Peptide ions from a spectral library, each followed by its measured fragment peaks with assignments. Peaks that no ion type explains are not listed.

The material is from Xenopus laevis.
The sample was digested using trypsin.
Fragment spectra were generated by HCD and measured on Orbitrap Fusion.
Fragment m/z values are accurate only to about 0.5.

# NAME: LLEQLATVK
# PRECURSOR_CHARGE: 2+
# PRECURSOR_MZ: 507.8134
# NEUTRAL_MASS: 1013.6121
#ProductMz,abundance (%),Ion
129.0,24.61,y1-H2O+
147.0,16.43,y1+
199.1,100.00,a2+
227.1,27.39,b2+
246.2,9.92,y2+
347.2,16.74,y3+
418.2,24.10,y4+
419.1,8.98,y4+ M+1
531.3,20.67,y5+
642.3,9.91,y6-NH3+
659.3,27.88,y6+
660.3,12.30,y6+ M+1
788.3,89.26,y7+
789.3,46.90,y7+ M+1
901.5,20.85,y8+
Confidence in the match: almost certain, 98%

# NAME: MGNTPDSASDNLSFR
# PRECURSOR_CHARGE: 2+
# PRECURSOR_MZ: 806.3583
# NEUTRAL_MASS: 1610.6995
#ProductMz,abundance (%),Ion
175.2,16.18,y1+
189.0,10.72,b2+
303.1,28.31,b3+
404.1,21.54,b4+
409.2,9.33,y3+
636.3,18.63,y5+
655.4,16.70,y12++
774.3,14.26,b8+
838.4,16.43,y7+
839.3,11.27,y7+ M+1
909.4,13.55,y8+
910.3,9.27,y8+ M+1
996.4,28.43,y9+
997.4,14.97,y9+ M+1
1111.4,20.53,y10+
1208.5,100.00,y11+
1209.5,85.33,y11+ M+1
Confidence in the match: almost certain, 99%

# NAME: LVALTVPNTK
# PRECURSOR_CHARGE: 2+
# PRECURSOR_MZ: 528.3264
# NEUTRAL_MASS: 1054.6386
#ProductMz,abundance (%),Ion
129.1,34.99,y1-H2O+
185.1,100.00,a2+
213.1,46.92,b2+
284.2,28.20,b3+
459.2,96.68,y4+
460.3,22.33,y4+ M+1
558.3,15.38,y5+
659.3,20.79,y6+
772.4,10.82,y7+
843.4,54.05,y8+
844.4,30.37,y8+ M+1
Confidence in the match: almost certain, 99%